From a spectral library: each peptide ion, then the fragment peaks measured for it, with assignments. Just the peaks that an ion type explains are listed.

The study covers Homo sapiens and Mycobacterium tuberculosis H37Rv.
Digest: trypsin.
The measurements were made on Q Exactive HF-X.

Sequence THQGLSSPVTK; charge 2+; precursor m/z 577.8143
110.071 -> I=63 = Imm-H
129.102 -> I=69 = y1-18
130.086 -> I=27 = y1-17
147.112 -> I=37 = y1
239.113 -> I=100 = b2
248.160 -> I=39 = y2
444.281 -> I=28 = y4
527.287 -> I=13 = y10^2
693.331 -> I=13 = b7-18
788.451 -> I=33 = y8
899.484 -> I=27 = y9-17
916.507 -> I=28 = y9
Chance of being right: 99%

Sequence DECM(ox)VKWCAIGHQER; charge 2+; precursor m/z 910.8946
110.071 -> I=9 = Imm-H
159.091 -> I=10 = Imm-W
175.118 -> I=42 = y1
304.160 -> I=14 = y2
432.218 -> I=26 = y3
569.277 -> I=28 = y4
626.298 -> I=100 = y5
739.382 -> I=28 = y6
750.309 -> I=21 = b13-18^2
788.861 -> I=25 = y13^2
810.419 -> I=58 = y7
823.844 -> I=27 = b14^2
844.377 -> I=8 = y14-18^2
853.380 -> I=25 = y14^2
901.888 -> I=21 = parent-18^2
902.383 -> I=47 = parent-17^2
1195.489 -> I=8 = b10
1389.571 -> I=7 = b12
1646.679 -> I=10 = b14
Chance of being right: 95%